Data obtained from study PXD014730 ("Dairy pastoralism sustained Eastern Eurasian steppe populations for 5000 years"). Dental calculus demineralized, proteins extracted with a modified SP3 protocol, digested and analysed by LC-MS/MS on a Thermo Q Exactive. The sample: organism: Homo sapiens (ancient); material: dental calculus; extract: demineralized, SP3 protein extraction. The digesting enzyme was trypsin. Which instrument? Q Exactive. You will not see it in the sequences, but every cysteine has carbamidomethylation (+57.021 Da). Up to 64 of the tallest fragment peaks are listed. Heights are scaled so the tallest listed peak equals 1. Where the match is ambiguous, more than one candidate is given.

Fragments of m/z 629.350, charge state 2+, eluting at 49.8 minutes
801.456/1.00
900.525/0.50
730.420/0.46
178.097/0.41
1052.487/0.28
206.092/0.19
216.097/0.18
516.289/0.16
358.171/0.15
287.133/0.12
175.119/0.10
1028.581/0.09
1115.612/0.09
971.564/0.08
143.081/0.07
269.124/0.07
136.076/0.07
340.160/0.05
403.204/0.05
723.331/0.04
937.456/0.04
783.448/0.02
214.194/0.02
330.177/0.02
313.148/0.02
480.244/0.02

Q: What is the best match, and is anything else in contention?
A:
1. AASGAVATIINNR 0.99

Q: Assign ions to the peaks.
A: 175.119 y1 | 403.204 y3 | 516.289 y4 | 730.420 y6 | 801.456 y7 | 900.525 y8 | 971.564 y9 | 1028.581 y10 | 1115.612 y11 | 143.081 b2 | 287.133 b4 | 358.171 b5 | 783.448 y7-18 | 269.124 b4-18 | 340.160 b5-18 | 330.177 a5 | 216.097 int(ASG)

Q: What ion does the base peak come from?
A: At m/z 801.456 the ion is y7, which denotes the last 7 residues (ATIINNR), charge 1+.

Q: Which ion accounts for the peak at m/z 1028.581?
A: That peak, m/z 1028.581, is y10: the last 10 residues (GAVATIINNR), charge 1+.

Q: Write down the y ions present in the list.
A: y1, y3, y4, y6, y7, y8, y9, y10 and y11.